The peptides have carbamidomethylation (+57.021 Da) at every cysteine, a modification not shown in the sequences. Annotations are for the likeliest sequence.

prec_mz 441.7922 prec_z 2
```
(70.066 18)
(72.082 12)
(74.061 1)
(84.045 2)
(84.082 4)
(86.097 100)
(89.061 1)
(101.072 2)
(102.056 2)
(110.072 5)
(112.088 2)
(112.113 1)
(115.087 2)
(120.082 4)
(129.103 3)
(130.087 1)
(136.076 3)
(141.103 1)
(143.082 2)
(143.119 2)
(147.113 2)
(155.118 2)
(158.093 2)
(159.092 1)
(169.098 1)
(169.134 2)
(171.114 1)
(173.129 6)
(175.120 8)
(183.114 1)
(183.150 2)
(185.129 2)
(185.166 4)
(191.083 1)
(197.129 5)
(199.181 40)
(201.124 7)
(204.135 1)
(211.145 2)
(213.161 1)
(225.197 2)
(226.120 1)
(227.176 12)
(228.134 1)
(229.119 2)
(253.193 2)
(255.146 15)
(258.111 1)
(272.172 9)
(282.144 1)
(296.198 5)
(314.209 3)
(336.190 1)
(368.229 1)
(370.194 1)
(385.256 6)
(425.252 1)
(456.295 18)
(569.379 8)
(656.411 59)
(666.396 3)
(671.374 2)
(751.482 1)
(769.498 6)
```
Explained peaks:
70.066 imm(P)
86.097 imm(L/I)
112.088 imm(R-17)
158.093 y1-17
173.129 internal-LS-28
175.120 y1
183.114 internal-LS-18
183.150 internal-LP-28
185.129 internal-LA
199.181 a2
201.124 internal-LS
211.145 internal-LP
227.176 b2
255.146 y2-17
272.172 y2
296.198 b3-18
314.209 b3
368.229 y3-17
385.256 y3
456.295 y4
569.379 y5
656.411 y6
751.482 y7-18
769.498 y7
Interpretation: LLSLALPR
Confidence: 99%
Calculated monoisotopic mass: 881.5698 Da
Mass error: +0.0 ppm
Explained intensity: 79%
Backbone bonds with an ion: 7 of 7
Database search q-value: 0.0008
From protein: Large ribosomal subunit protein uL5 (rplE, A0ABY3Z5W5)
Species: Streptomyces rimosus
Observed mass: 881.570 Da
Order not fixed by the main ion series: none

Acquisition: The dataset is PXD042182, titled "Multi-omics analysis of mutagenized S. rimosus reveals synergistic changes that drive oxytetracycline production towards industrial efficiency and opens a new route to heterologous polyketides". The biological source of the sample is Streptomyces rimosus subsp. rimosus. The sample: material: cells. Peptides were generated by digestion with trypsin. Acquisition instrument: Q Exactive HF. Note that fragments of known charge are reported as if singly charged.